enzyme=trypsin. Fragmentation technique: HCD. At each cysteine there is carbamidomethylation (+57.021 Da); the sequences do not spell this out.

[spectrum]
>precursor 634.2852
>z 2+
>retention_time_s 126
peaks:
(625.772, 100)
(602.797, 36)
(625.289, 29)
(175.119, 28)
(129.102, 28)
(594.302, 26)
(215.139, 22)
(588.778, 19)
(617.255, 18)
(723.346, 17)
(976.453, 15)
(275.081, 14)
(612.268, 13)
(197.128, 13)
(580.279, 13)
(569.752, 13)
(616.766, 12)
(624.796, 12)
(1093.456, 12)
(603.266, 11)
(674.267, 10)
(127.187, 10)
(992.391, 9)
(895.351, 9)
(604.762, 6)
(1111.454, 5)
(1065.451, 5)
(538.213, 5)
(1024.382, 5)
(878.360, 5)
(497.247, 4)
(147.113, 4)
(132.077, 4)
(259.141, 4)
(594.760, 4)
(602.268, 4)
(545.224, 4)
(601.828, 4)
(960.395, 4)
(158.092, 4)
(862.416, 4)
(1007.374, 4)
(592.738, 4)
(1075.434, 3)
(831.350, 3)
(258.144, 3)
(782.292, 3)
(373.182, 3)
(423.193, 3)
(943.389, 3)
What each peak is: {"158.09": "y1-NH3", "175.12": "y1", "259.14": "y2-NH3", "275.08": "b2", "373.18": "y3-NH3", "497.25": "y8^2+", "545.22": "b4", "594.30": "y5", "625.29": "p-H2O^2+", "625.77": "p-NH3^2+", "674.27": "b5", "723.35": "y6", "862.42": "y7-NH3", "878.36": "b7", "976.45": "y8-NH3", "992.39": "b8", "1065.45": "a9", "1075.43": "b9-H2O", "1093.46": "b9"}
Interpretation: NCNREGFNTR (confidence 99%)
Chemical formula: C49H78N20O18S | Precursor error: +2.7 ppm | Bonds covered: 6 of 9 | Neutral mass: 1266.556 Da